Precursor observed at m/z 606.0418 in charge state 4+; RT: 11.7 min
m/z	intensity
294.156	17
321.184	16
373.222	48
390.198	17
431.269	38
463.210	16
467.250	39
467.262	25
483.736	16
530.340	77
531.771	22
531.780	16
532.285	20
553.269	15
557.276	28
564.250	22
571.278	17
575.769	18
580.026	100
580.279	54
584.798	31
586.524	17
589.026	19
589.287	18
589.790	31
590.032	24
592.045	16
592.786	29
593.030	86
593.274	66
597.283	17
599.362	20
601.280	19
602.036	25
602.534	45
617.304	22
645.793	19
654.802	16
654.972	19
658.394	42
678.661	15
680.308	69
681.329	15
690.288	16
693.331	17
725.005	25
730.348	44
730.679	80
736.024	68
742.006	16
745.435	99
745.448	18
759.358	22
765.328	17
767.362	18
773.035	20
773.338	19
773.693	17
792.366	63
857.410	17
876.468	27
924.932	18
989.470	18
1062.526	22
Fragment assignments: 431.269: y3, 530.340: y4, 658.394: y5, 745.435: y6, 373.222: y6²⁺, 876.468: y7, 467.250: y8²⁺, 1062.526: y9, 531.771: y9²⁺, 589.287: y10²⁺, 654.802: y11²⁺, 792.366: y14²⁺, 571.278: y15³⁺, 924.932: y16²⁺, 693.331: y18³⁺, 736.024: y19³⁺, 557.276: b10²⁺, 680.308: b12²⁺, 773.338: b14²⁺, 321.184: y5-NH3²⁺, 580.279: y10-H2O²⁺, 645.793: y11-H2O²⁺
Call: SQQTQHKGFAMDEGMSQVRKQ
Confidence: near certain
Modifications: none | Chemical formula: C99H161N33O34S2 | Monoisotopic mass: 2420.1325 Da | Share of listed intensity explained: 43% | Observed mass: 2420.138 Da

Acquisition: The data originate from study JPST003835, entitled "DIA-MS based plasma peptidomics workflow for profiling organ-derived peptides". organism=Mus musculus. The sample: material: muscle; extract: endogenous peptide extract. No digest: the peptides were measured without adding a protease. What were the spectra measured on? timsTOF HT.